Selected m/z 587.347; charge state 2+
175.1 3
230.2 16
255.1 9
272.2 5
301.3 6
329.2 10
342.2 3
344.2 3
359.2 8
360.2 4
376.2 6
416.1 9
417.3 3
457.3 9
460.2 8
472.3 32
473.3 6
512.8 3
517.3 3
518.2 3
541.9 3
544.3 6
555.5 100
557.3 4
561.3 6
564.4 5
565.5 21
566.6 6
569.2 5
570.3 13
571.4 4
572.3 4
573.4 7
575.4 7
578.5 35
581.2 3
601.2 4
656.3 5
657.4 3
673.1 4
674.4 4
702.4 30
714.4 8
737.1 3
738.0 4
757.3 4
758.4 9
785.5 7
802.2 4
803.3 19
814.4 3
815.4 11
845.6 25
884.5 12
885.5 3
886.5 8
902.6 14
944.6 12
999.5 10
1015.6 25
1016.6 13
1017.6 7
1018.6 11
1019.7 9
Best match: [+229.1629]-VMLETVPR
ID confidence: very high
Mods: a TMT 6/10/11-plex tag on the N-terminus; Chemical formula: C49[13C]4H93N12[15N]O14S; Calculated mass: 1172.6790 Da; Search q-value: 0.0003; Measured neutral mass: 1172.679 Da; Peptide ends: one end was not made by the enzyme
Ion assignments: {"y1": 175.1, "y2": 272.2, "y4": 472.3, "y6": 714.4, "y7": 845.6, "b1": 329.2, "b2": 460.2, "b3": 573.4, "b4": 702.4, "b5": 803.3, "b6": 902.6, "b7": 999.5, "y2-NH3": 255.1, "b3-H2O": 555.5, "b5-H2O": 785.5, "b6-H2O": 884.5, "a4": 674.4, "prec-H2O++": 578.5, "y4 13C": 473.3, "b6-H2O 13C": 885.5}

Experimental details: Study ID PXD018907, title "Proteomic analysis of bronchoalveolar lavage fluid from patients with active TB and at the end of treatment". The origin of the sample is Homo sapiens. Experimental condition: material: bronchoalveolar lavage fluid supernatant; mixed groups: active TB pretreatment and end of treatment in one TMT set; extract: albumin and IgG depleted, C18 StageTip fractionated peptides; fraction: fraction 3. The enzyme used for digestion was trypsin. How were the spectra acquired? On Orbitrap Fusion Lumos, using CID. MS2 resolution: low (0.5 m/z tolerance).